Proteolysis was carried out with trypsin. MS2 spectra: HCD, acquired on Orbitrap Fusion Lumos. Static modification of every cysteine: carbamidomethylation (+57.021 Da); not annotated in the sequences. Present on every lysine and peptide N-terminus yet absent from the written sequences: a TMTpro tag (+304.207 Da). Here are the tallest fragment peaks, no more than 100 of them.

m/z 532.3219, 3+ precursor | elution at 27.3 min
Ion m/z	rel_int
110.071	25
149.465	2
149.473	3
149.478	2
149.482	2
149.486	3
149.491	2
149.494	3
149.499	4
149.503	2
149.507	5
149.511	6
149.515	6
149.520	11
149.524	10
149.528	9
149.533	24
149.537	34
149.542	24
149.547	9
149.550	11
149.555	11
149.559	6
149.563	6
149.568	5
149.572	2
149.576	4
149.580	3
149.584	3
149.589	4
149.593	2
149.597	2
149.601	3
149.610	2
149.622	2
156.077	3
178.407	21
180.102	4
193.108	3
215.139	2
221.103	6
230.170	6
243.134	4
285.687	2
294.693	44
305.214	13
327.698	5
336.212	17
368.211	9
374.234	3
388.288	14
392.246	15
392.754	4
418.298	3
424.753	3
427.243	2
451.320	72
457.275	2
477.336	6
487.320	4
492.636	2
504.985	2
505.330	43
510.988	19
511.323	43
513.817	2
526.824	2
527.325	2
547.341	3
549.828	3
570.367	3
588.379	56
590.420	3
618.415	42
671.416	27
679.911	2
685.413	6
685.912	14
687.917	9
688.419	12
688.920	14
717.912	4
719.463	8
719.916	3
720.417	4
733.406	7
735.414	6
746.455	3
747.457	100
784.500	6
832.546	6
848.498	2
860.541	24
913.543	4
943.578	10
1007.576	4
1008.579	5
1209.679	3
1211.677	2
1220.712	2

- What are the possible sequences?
  - SILEIM[Oxidation]HK [secure, 99%]

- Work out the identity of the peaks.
  110.071: imm H
215.139: int. LE-CO
243.134: int. LE
294.693: y2++
305.214: whole tag
336.212: y3-CH4SO++
368.211: y3++
392.246: b1
392.754: y4-CH4SO++
424.753: y4++
451.320: y1
477.336: a2
487.320: b2-H2O
505.330: b2
510.988: prec-CH4SO+++
570.367: y2-H2O
588.379: y2
590.420: a3
618.415: b3
671.416: y3-CH4SO
719.463: a4
735.414: y3
747.457: b4
784.500: y4-CH4SO
832.546: a5
848.498: y4
860.541: b5
913.543: y5-CH4SO
943.578: b6-CH4SO
1007.576: b6
1008.579: b6 13C

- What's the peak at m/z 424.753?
  m/z 424.753 represents y4++, namely the last 4 residues (IMHK), charge 2+.

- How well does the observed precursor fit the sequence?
  m/z calculated: 532.3209. Resulting error: +1.8 ppm.

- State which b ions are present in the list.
  b1, b2, b3, b4, b5 and b6.

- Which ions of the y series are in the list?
  y1, y2, y3 and y4.